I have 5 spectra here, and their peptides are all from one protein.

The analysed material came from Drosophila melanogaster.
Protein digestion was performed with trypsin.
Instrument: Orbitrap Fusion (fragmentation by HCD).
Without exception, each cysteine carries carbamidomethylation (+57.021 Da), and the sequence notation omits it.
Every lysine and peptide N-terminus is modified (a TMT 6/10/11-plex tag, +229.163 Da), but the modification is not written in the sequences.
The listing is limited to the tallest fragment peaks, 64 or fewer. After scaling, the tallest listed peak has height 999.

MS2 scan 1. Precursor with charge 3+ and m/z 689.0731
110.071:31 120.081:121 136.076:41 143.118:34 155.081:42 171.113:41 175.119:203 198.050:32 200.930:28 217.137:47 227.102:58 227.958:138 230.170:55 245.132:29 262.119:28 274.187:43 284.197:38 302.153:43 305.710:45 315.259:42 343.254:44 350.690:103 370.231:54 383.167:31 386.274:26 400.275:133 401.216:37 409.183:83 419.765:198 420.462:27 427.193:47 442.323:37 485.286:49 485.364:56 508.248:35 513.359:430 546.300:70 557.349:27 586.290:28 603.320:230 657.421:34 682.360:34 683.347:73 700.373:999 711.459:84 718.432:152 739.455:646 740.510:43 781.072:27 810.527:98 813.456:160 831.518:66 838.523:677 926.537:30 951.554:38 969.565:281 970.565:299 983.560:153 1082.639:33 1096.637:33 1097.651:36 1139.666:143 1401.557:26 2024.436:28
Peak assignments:
175.12,y1+ +R
274.19,y2+ +V
546.30,y6+
603.32,y7+ +G
700.37,y8+ +P
350.69,y8++
813.46,y9+ +L
926.54,y10+ +L
983.56,y11+ +G
1096.64,y12+ +L
343.25,b1+ +L
400.28,b2+ +G
513.36,b3+ +L
739.46,b5+ +PE
838.52,b6+ +V
969.57,b7+ +M
1082.64,b8+ +L
1139.67,b9+ +G
586.29,y7-NH3+
682.36,y8-H2O+
683.35,y8-NH3+
951.55,b7-H2O+
315.26,a1+
485.36,a3+
711.46,a5+
810.53,a6+
143.12,internal GL-CO
155.08,internal PG
171.11,internal GL
217.14,internal ML-CO
227.10,internal PE
245.13,internal ML
284.20,internal LGL
302.15,internal MLG
427.19,internal PGGGGT
230.17,whole tag
970.57,b7+ iso1
Possible peptides:
- LGLPEVMLGLLPGGGGTVR - confident, 99%

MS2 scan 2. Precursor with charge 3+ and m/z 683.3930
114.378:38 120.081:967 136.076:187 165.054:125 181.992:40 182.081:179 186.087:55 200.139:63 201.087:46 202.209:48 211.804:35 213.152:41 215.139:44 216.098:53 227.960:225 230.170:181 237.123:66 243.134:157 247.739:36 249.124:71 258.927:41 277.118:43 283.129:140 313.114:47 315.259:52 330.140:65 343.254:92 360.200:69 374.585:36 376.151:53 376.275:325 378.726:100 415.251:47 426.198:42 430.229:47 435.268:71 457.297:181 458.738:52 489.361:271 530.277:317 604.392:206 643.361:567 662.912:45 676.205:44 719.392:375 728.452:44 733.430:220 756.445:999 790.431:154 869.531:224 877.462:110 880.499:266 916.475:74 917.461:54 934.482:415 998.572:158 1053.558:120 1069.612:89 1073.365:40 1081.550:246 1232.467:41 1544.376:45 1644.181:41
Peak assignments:
376.28,y1+ +K
489.36,y2+ +I
604.39,y3+ +D
733.43,y4+ +E
880.50,y5+ +F
415.25,b2+ +NA
530.28,b3+ +D
643.36,b4+ +I
756.45,b5+ +I
869.53,b6+ +I
998.57,b7+ +E
1069.61,b8+ +A
728.45,a5+
201.09,internal EA
215.14,internal IE-CO
243.13,internal IE
249.12,internal FE-CO
277.12,internal FE
120.08,F immonium
230.17,whole tag
Possible peptides:
- NADIIIEAVFEDIK - confident, 99%

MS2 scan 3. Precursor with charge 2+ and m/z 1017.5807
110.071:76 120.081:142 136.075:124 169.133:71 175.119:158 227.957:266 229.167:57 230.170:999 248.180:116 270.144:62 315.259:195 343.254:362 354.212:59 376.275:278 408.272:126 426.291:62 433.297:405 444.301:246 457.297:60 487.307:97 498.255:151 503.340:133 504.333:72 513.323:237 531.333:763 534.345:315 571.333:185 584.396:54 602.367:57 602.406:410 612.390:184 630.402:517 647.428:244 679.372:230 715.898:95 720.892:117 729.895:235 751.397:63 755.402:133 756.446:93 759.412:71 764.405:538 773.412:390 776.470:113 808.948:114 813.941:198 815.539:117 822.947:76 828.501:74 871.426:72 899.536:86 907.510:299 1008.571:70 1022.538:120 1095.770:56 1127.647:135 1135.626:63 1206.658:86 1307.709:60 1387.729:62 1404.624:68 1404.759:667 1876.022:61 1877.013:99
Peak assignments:
376.28,y1+ +K
433.30,y2+ +G
534.35,y3+ +T
647.43,y4+ +L
776.47,y5+ +E
907.51,y6+ +M
1022.54,y7+ +D
1135.63,y8+ +L
1206.66,y9+ +A
1307.71,y10+ +T
1404.76,y11+ +P
343.25,b1+ +L
444.30,b2+ +T
531.33,b3+ +S
630.40,b4+ +V
828.50,b6+ +PT
899.54,b7+ +A
1127.65,b9+ +LD
1387.73,b11+ +ME
426.29,b2-H2O+
513.32,b3-H2O+
612.39,b4-H2O+
315.26,a1+
503.34,a3+
602.41,a4+
1008.57,precursor-H2O++
270.14,internal PTA
498.26,internal PTALD
230.17,whole tag
Possible peptides:
- LTSVPTALDMELTGK - confident, 99%

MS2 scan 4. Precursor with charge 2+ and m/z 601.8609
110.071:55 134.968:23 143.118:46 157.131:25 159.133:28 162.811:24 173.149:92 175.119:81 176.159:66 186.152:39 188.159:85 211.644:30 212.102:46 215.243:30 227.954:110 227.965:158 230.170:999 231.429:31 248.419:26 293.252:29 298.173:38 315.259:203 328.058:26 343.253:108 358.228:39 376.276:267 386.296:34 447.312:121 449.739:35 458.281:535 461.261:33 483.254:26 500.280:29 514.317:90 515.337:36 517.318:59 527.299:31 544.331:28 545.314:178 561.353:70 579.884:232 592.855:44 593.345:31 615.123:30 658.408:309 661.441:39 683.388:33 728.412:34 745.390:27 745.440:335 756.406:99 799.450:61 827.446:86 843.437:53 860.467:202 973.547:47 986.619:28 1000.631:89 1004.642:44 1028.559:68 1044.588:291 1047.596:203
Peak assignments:
376.28,y1+ +K
447.31,y2+ +A
561.35,y3+ +N
658.41,y4+ +P
745.44,y5+ +S
860.47,y6+ +D
343.25,b1+ +I
458.28,b2+ +D
545.31,b3+ +S
756.41,b5+ +PN
827.45,b6+ +A
544.33,y3-NH3+
728.41,y5-NH3+
843.44,y6-NH3+
527.30,b3-H2O+
315.26,a1+
517.32,a3+
799.45,a6+
592.86,precursor-H2O++
593.35,precursor-NH3++
212.10,internal PN
230.17,whole tag
Possible peptides:
- IDSPNAK - confident, 99%

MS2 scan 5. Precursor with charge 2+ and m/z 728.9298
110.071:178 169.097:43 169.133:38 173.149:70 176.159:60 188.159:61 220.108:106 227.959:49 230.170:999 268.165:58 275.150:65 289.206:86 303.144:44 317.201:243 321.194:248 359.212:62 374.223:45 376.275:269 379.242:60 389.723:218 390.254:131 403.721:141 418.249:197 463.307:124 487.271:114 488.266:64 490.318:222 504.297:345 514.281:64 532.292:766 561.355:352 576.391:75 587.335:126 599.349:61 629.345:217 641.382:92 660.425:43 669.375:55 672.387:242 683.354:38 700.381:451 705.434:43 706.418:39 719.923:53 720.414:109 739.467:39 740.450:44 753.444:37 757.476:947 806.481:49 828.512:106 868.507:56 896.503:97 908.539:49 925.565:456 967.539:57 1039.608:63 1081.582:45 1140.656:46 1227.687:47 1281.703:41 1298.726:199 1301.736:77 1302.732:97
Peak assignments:
376.28,y1+ +K
490.32,y2+ +N
561.36,y3+ +A
660.43,y4+ +V
757.48,y5+ +P
379.24,y5++
828.51,y6+ +A
925.57,y7+ +P
1039.61,y8+ +N
1140.66,y9+ +T
317.20,b1+ +S
418.25,b2+ +T
532.29,b3+ +N
629.35,b4+ +P
700.38,b5+ +A
896.50,b7+ +PV
967.54,b8+ +A
1081.58,b9+ +N
740.45,y5-NH3+
908.54,y7-NH3+
514.28,b3-H2O+
683.35,b5-NH3+
289.21,a1+
390.25,a2+
504.30,a3+
672.39,a5+
868.51,a7+
719.92,precursor-H2O++
720.41,precursor-NH3++
169.10,internal PA
268.17,internal APV
230.17,whole tag
Possible peptides:
- STNPAPVANK - confident, 99%

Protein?
Trifunctional enzyme subunit alpha, mitochondrial (Mtpalpha, Q9V397).

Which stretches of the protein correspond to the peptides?
STNPAPVANK (41-50), IDSPNAK (65-71), LGLPEVMLGLLPGGGGTVR (180-198), LTSVPTALDMELTGK (202-216), NADIIIEAVFEDIK (452-465).

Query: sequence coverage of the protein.
Residues covered: 65; residues in the protein: 783; coverage: 8%.